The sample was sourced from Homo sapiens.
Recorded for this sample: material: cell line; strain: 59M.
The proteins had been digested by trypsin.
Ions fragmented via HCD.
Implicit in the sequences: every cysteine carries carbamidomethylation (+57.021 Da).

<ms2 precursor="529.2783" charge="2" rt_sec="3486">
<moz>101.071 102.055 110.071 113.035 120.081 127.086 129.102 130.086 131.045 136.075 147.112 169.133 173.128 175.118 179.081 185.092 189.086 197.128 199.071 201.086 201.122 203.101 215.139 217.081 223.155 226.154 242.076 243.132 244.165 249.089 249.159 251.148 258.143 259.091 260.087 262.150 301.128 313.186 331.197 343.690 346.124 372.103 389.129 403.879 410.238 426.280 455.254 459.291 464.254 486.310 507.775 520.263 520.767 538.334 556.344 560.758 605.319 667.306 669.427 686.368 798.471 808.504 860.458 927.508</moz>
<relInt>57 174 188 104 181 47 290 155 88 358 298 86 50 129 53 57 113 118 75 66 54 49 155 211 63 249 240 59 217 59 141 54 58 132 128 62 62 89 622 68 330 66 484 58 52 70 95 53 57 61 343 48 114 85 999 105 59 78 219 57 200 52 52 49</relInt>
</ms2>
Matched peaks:
102.06  immonium E
129.10  y(1)-H2O
130.09  y(1)-NH3
131.05  b(1)
147.11  y(1)
185.09  int. PS
215.14  int. EI-CO
226.15  int. PK
242.08  b(2)-H2O
243.13  int. EI
259.09  int. EE
260.09  b(2)
313.19  y(3)-H2O
331.20  y(3)
389.13  b(3)
410.24  int. PKPS
455.25  y(8)-H2O^2
459.29  y(4)
464.25  y(8)^2
520.77  parent-NH3^2
538.33  y(5)-H2O
556.34  y(5)
669.43  y(6)
798.47  y(7)
927.51  y(8)
Assignment: (carb)-SEEIPKPSK (prob. 99%)
PTMs: carbamylation on the N-terminus
Precursor error: -2.9 ppm
Backbone bonds with an ion: 7 of 8
From protein: Pirin (PIR, O00625)
Species: Homo sapiens